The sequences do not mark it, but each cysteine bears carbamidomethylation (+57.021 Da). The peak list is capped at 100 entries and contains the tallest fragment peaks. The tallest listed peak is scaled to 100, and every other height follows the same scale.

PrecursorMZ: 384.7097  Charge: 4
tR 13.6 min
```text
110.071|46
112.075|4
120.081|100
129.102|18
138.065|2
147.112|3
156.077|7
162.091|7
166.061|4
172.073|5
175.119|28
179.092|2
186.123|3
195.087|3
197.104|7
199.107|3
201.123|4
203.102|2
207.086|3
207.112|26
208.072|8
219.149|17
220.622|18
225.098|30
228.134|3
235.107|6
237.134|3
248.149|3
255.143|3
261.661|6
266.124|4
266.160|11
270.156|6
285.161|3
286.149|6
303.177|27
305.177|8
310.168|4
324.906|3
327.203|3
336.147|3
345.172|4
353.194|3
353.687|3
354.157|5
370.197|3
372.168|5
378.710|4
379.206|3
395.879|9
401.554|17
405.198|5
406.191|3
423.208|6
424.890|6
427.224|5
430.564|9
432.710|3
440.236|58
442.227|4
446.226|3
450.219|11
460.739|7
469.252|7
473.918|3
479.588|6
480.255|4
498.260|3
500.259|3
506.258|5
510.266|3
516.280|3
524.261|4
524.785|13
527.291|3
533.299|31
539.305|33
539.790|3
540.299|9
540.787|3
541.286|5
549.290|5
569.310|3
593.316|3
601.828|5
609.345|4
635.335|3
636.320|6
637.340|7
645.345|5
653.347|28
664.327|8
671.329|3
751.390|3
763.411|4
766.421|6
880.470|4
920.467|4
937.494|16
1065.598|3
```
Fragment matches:
  175.119 y1 +R
  303.177 y2 +Q
  440.236 y3 +H
  220.622 y3²⁺
  539.305 y4 +V
  270.156 y4²⁺
  653.347 y5 +N
  880.470 y7 +NL
  937.494 y8 +G
  469.252 y8²⁺
  1065.598 y9 +K
  533.299 y9²⁺
  601.828 y10²⁺ +H
  401.554 y10³⁺
  645.345 y11²⁺ +S
  430.564 y11³⁺
  479.588 y12³⁺ +F
  286.149 y2-NH3
  423.208 y3-NH3
  636.320 y5-NH3
  920.467 y8-NH3
  460.739 y8-NH3²⁺
  524.785 y9-NH3²⁺
  593.316 y10-NH3²⁺
  539.790 b10-H2O²⁺
  219.149 a2
  172.073 int. GN
  186.123 int. KG
  197.104 int. SH-CO
  207.086 int. SH-H2O
  207.112 int. FS-CO
  225.098 int. SH
  228.134 int. NL
  235.107 int. FS
  237.134 int. VH
  266.124 int. HQ
  266.160 int. HK
  327.203 int. LNV
  353.194 int. SHK
  354.157 int. FSH-H2O
  372.168 int. FSH
  500.259 int. FSHK
  110.071 imm(H)
  120.081 imm(F)
First choice: VFSHKGNLNVHQR
Confidence in the match: high, 99%
Modified residues: none
Elemental formula: C67H106N24O18
Theoretical neutral mass: 1534.8117 Da
Precursor mass error: -1.3 ppm
Share of listed intensity explained: 71%
Bonds covered: 11 of 12
Observed mass: 1534.810 Da

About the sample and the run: Which fragmentation method? HCD. Material: synthetic peptides.